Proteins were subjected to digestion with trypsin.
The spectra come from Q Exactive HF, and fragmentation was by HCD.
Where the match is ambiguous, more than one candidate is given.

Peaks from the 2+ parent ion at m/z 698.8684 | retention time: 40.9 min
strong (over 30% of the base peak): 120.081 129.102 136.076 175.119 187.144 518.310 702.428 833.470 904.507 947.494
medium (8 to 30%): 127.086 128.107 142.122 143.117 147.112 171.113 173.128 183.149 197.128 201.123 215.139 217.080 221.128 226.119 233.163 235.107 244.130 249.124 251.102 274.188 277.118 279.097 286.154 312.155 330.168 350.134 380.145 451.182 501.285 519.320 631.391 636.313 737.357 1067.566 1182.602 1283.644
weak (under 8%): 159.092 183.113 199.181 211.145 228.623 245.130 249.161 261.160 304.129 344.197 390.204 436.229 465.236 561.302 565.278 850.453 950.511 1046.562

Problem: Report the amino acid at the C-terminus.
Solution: Residue: arginine (R).

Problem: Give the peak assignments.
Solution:
  120.081 F immonium
  136.076 Y immonium
  833.470 y7+
  904.507 y8+
  187.144 a2+
  518.310 y4+
  702.428 y6+
  175.119 y1+
  215.139 b2+
  330.168 b3+
  631.391 y5+
  183.149 int LP-CO
  1182.602 y10+
  312.155 b3-H2O+
  1067.566 y9+
  380.145 int TDY
  501.285 y4-NH3+
  251.102 int DY-CO
  451.182 int TDYA
  235.107 int YA
  197.128 b2-H2O+
  350.134 int DYA
  1283.644 y11+
  279.097 int DY
  217.080 int TD
  274.188 y2+
  211.145 int LP
  245.130 int PF
  344.197 int PFV

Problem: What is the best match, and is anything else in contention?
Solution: ITDYAMALPFVR, probability 99%

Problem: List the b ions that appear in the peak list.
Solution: b2 and b3.

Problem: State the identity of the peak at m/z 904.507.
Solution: m/z 904.507 is y8+: the last 8 residues (AMALPFVR), charge 1+.

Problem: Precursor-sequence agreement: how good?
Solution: Expected m/z 698.8683; deviation +0.1 ppm.

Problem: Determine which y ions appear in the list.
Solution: y1, y2, y4, y5, y6, y7, y8, y9, y10 and y11.